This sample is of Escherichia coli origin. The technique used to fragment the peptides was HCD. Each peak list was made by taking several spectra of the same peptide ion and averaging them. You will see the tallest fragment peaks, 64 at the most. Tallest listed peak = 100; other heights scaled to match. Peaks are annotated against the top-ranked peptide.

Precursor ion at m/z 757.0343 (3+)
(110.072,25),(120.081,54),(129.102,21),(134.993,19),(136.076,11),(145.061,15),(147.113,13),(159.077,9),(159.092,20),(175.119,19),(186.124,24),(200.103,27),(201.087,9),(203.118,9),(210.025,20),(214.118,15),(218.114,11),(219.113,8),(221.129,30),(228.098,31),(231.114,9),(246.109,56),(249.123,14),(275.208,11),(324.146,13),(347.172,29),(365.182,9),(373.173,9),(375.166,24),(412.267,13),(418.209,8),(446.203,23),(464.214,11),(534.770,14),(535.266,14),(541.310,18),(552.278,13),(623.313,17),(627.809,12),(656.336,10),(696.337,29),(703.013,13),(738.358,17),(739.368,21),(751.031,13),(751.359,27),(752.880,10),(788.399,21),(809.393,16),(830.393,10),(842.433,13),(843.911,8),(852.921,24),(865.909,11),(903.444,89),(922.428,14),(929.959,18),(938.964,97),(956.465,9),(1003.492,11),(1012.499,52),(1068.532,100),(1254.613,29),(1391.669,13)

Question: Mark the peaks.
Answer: Imm-H at 110.072; Imm-F at 120.081; y1-H2O at 129.102; b2 at 145.061; y1 at 147.113; internal-GT at 159.077; Imm-W at 159.092; internal-EA at 201.087; a3 at 218.114; internal-FA at 219.113; internal-TF-CO at 221.129; b3-H2O at 228.098; internal-TF-H2O at 231.114; b3 at 246.109; internal-TF at 249.123; y2 at 275.208; internal-HW at 324.146; internal-ATEA at 373.173; b4-H2O at 375.166; y3 at 412.267; b5-H2O at 446.203; b5 at 464.214; y9²⁺ at 534.770; y9²⁺ 13C at 535.266; y4 at 541.310; y10²⁺ at 627.809; y5 at 656.336; y11²⁺ at 696.337; p-H2O³⁺ at 751.031; p-NH3³⁺ at 751.359; y12²⁺ at 752.880; y13²⁺ at 788.399; y7 at 842.433; y14-H2O²⁺ at 843.911; y14²⁺ at 852.921; y15²⁺ at 903.444; y16-H2O²⁺ at 929.959; y16²⁺ at 938.964; y17-H2O²⁺ at 1003.492; y17²⁺ at 1012.499; y9 at 1068.532; y10 at 1254.613; y11 at 1391.669

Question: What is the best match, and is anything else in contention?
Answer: SGTFATEAIHWPESVDEHKK 0.99

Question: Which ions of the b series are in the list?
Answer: b2, b3 and b5.

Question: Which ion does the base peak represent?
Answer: m/z 1068.532 is identified as y9, representing the last 9 residues (PESVDEHKK), charge 1+.

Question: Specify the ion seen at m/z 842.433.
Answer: The identity of the m/z 842.433 peak is y7: the last 7 residues (SVDEHKK), charge 1+.